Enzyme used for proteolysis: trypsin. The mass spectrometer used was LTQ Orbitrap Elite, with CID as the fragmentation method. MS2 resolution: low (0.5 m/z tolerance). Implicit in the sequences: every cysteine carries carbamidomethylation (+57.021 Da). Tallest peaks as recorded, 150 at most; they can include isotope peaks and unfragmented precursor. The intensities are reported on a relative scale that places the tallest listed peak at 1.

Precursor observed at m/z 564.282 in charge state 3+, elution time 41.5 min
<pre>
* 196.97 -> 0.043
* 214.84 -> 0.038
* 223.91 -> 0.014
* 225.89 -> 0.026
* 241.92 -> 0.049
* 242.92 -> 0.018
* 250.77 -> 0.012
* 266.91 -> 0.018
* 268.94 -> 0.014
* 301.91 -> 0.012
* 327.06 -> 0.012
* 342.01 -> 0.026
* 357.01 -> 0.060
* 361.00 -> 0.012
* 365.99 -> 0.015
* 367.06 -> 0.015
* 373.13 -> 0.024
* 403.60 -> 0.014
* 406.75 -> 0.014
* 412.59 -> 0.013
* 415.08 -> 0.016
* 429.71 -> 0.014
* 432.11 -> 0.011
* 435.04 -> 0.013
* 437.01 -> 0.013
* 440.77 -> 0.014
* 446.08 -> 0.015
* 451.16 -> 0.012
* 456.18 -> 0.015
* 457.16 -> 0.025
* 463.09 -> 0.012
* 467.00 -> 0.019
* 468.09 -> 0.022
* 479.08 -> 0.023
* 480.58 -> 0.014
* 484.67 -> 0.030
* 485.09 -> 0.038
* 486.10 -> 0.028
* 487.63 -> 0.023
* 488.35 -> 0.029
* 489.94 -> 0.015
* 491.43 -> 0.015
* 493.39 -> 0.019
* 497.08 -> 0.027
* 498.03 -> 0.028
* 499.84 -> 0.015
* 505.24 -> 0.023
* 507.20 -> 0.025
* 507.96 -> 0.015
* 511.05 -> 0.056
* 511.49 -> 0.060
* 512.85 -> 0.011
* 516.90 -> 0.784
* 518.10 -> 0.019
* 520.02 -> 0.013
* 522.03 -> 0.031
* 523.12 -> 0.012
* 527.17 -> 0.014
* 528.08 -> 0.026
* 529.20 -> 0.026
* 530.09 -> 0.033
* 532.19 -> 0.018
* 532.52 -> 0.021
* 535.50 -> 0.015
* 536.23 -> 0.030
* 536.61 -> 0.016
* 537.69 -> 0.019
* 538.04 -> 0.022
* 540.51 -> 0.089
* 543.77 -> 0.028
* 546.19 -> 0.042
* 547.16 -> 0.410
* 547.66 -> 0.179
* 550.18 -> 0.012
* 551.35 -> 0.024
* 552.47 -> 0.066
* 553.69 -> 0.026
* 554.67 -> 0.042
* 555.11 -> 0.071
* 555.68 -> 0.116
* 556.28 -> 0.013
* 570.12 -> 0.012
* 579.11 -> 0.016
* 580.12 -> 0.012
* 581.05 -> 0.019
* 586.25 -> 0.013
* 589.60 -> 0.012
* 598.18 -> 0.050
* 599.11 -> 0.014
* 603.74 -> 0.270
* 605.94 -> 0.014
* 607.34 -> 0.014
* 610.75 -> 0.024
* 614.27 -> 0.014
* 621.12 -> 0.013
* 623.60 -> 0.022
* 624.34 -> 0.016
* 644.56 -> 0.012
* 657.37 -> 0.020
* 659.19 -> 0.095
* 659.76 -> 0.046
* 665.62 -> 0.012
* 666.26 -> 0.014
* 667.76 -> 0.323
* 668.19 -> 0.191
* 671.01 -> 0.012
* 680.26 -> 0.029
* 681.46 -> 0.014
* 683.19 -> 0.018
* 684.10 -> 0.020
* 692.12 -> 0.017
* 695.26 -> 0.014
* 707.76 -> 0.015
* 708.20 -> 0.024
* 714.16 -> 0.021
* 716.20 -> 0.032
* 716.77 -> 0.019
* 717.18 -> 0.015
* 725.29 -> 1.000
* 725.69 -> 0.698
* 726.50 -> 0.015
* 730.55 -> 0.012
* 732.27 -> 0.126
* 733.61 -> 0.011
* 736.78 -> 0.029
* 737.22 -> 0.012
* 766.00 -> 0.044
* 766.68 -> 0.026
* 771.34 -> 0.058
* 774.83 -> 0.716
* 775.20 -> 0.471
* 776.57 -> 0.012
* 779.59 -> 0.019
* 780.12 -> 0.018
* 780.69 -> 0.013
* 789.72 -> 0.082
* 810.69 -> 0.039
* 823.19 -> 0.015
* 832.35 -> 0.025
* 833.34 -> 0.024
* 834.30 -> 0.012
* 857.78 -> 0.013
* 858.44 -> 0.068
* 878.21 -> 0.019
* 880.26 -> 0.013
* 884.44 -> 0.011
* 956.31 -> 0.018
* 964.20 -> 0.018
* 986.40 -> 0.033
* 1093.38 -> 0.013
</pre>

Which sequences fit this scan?
AAVDQLPAIECPNHR (confidence 0.99)

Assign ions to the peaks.
725.29 y12^2, 516.90 y13^3, 774.83 y13^2, 547.16 y9^2, 667.76 y11^2, 603.74 y10^2, 659.19 y11-NH3^2 or y11-H2O^2, 540.51 y14^3, 357.01 b4, 598.18 b6, 241.92 b3, 485.09 b5, 468.09 b5-NH3, 599.11 b6 M+1

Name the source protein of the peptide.
DNA-binding transcriptional regulator (A4A59_28320, A0A154ICG1, Rhizobium leguminosarum), residues 128 to 142; the same sequence is also encoded elsewhere (other genes: 13).

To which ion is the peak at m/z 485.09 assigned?
The peak at m/z 485.09 comes from b5, that is, the first 5 residues (AAVDQ), charge 1+.